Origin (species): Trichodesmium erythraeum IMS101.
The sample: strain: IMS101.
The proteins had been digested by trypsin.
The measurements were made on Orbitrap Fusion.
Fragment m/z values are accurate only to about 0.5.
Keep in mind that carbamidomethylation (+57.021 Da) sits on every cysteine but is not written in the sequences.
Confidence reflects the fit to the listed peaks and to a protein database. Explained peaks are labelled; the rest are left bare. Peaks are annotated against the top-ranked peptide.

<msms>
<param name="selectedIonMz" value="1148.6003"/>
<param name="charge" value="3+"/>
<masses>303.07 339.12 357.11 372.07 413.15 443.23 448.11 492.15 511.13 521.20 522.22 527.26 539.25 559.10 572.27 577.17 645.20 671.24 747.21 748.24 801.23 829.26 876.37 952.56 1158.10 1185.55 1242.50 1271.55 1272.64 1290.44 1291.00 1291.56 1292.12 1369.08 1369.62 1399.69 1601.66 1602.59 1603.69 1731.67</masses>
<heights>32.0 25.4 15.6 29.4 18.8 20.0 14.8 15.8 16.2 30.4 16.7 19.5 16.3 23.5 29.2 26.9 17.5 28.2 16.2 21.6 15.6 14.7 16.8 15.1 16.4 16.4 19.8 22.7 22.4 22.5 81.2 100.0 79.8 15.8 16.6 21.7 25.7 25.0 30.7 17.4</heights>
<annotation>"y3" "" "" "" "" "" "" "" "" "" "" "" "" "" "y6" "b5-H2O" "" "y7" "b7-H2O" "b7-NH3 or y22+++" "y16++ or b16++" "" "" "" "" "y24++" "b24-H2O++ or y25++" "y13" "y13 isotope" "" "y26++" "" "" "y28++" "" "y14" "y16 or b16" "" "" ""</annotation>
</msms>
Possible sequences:
1. ETYNSLGVPIGATVQAIQAMKEVTASLVGPDAGR 90%
Modifications: none
Chemical formula: C149H247N41O50S
Precursor error: +0.7 ppm
Protein match: Allophycocyanin, beta subunit (Tery_3649, Q10YG1)
Position in protein: 114-147
Taxon: Trichodesmium erythraeum
Measured neutral mass: 3442.779 Da